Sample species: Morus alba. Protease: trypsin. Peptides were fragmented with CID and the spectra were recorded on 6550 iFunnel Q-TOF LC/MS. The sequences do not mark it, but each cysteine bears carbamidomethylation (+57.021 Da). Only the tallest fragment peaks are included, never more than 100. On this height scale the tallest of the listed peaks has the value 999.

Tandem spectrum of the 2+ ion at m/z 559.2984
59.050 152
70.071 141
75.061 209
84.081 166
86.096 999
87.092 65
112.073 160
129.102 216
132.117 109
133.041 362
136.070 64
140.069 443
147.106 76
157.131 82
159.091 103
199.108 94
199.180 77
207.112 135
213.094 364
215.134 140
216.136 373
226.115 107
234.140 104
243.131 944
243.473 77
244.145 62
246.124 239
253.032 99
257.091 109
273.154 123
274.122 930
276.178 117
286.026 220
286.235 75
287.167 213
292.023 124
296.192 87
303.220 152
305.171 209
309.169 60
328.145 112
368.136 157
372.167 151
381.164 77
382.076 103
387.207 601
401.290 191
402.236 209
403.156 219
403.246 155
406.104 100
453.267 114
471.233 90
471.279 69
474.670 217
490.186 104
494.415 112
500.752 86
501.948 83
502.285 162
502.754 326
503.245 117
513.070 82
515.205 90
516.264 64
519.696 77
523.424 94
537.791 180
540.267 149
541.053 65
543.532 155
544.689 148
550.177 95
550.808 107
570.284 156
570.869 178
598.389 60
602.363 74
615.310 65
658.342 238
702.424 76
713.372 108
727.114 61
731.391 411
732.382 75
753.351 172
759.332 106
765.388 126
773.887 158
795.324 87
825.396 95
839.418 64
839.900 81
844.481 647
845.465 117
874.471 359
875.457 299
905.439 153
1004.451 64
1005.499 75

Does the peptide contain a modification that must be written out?
No.

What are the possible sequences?
LCIEVTPASK (very high, 98%)

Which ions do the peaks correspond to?
234.140  y2
402.236  y4
602.363  y6
731.391  y7
844.481  y8
502.754  y9++
274.122  b2
387.207  b3
615.310  b5
129.102  y1-H2O
216.136  y2-H2O
287.167  y3-H2O
713.372  y7-H2O
246.124  a2
84.081  Imm-K-NH3
86.096  Imm-L/I